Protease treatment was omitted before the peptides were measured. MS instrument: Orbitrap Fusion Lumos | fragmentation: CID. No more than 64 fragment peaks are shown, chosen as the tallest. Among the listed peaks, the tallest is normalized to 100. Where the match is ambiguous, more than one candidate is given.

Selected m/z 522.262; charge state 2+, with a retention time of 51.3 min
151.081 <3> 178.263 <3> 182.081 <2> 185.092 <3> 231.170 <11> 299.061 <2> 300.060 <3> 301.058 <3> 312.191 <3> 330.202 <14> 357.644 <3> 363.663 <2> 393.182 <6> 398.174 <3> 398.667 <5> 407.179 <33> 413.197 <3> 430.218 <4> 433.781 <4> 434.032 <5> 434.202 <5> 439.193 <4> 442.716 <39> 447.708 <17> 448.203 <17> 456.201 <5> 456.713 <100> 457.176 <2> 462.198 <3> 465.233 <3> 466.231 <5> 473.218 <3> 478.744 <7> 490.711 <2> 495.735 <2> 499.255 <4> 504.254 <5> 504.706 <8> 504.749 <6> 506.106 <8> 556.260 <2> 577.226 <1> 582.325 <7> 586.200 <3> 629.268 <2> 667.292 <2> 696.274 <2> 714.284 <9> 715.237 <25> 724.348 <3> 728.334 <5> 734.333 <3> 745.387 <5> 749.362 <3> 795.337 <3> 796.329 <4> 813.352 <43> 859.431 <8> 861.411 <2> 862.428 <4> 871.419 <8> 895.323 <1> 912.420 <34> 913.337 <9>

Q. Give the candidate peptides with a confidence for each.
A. SPNYDHVVL
Confidence in the match: 99%

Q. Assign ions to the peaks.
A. 185.09 b(2), 231.17 y(2), 357.64 b(6)++, 398.17 b(7)-H2O++, 398.67 b(7)-NH3++, 407.18 b(7)++, 430.22 y(7)++, 434.20 a(4), 447.71 b(8)-H2O++, 448.20 b(8)-NH3++, 456.71 b(8)++, 462.20 b(4), 478.74 y(8)++, 577.23 b(5), 582.33 y(5), 696.27 b(6)-H2O, 714.28 b(6), 745.39 y(6), 795.34 b(7)-H2O, 796.33 b(7)-NH3, 813.35 b(7), 859.43 y(7), 912.42 b(8)
Probably mixed in: TAFDVAEKY/2 at m/z 522.26, with 182.08 y(1), 724.35 y(6), 734.33 b(7), 862.43 b(8), 871.42 y(7)